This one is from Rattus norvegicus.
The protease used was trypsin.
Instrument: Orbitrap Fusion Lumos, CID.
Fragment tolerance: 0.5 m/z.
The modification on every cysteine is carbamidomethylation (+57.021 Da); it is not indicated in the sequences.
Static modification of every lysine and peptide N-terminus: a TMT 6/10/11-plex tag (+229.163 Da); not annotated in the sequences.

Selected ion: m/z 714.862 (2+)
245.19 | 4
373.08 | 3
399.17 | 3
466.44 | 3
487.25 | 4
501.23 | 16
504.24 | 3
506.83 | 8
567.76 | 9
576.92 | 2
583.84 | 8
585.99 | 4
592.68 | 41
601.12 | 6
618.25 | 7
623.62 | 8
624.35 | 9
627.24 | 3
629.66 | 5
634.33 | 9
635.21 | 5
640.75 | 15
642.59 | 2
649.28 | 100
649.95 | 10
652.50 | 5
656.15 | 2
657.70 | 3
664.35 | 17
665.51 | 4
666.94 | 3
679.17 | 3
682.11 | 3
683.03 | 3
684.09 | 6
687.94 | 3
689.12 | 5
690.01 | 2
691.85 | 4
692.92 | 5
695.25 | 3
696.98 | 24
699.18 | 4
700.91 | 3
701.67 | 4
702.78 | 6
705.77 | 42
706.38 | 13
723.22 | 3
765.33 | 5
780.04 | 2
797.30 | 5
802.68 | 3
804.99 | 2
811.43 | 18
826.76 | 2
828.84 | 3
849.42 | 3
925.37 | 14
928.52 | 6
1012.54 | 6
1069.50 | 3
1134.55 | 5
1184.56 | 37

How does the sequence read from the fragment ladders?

At charge 2+, a precursor m/z of 714.862 gives a neutral mass of 1427.709 Da.

y ladder from the C-terminus, baseline water + proton = 19.018:
y2 245.19: +226.17 = a gap that could be E + P, or L/I + L/I
y? 504.24: +259.05 = a gap that could be C(+57.02) + V, or M + Q
y? 618.25: +114.01 = N
y? 765.33: +147.08 = F
y? 928.52: +163.19 = Y
Step from the final y ion to the whole peptide (MH+): 500.20 = a gap that could be D + R, after taking off the terminal +229.16

b ladder from the N-terminus, baseline proton = 1.007:
b? 501.23: +500.22 = a gap that could be D + R, after taking off the terminal +229.16
b? 664.35: +163.12 = Y
b? 811.43: +147.08 = F
b? 925.37: +113.94 = N
b? 1012.54: +87.17 = S
b? 1069.50: +56.96 = G
b? 1184.56: +115.06 = D
Last b -> MH+ - H2O (whole peptide): 226.15 = a gap that could be E + P, or L/I + L/I

Together the steps give {500.22}YFNSGD{226.17}, with each open stretch written as its mass.

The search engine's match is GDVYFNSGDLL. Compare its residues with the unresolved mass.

[+229.1629]-GDV weighs 500.280, for the gap of 500.22.
LL weighs 226.168, for the gap of 226.17.
Total: 1427.714 Da calculated, 1427.709 Da from the precursor.

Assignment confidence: 99%
Peak identities:
y2	245.19
y4-18	399.17
b3	501.23
y5	504.24
y6	618.25
b4	664.35
b4 iso1	665.51
precursor-18^2+	705.77
y7	765.33
b5	811.43
b6	925.37
y8	928.52
b7	1012.54
b8	1069.50
b9	1184.56